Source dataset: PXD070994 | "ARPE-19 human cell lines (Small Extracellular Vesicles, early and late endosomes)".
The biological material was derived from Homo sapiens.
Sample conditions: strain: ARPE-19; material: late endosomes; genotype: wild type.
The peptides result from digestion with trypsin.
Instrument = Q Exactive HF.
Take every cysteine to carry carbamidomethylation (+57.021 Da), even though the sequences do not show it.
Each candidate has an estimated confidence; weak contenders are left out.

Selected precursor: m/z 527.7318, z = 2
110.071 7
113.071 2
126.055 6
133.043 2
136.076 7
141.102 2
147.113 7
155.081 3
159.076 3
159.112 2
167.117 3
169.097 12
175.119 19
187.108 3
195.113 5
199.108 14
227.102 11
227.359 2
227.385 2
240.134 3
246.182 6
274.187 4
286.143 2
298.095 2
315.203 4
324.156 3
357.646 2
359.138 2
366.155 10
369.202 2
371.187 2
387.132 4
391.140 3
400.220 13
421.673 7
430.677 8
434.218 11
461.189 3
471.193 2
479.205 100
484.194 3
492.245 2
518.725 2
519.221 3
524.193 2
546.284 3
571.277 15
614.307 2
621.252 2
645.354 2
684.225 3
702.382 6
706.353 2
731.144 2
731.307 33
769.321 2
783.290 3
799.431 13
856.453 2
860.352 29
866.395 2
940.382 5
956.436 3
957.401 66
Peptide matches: {"PPECHCVR": 0.99}
Modifications: only the fixed ones | Molecular formula: C42H67N15O13S2 | Precursor mass error: +0.6 ppm | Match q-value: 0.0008 | Protein match: Calcium-transporting ATPase type 2C member 1 (ATP2C1, P98194) | Location: 136-143 | Protein's organism: Homo sapiens
Ion assignments: 110.071 = imm. H, 133.043 = imm. C(cam), 167.117 = a2+, 175.119 = y1+, 195.113 = b2+, 199.108 = internal PE-CO, 227.102 = internal PE, 274.187 = y2+, 286.143 = y4++, 298.095 = internal CH, 324.156 = b3+, 357.646 = y5-NH3++, 366.155 = y5++, 387.132 = internal PEC, 391.140 = b6++, 421.673 = y6-H2O++, 430.677 = y6++, 434.218 = y3+, 479.205 = y7++, 518.725 = precursor-H2O++, 519.221 = precursor-NH3++, 524.193 = internal PECH, 571.277 = y4+, 621.252 = b5+, 684.225 = internal PECHC, 731.307 = y5+, 783.290 = internal PECHCV, 860.352 = y6+, 940.382 = y7-NH3+, 957.401 = y7+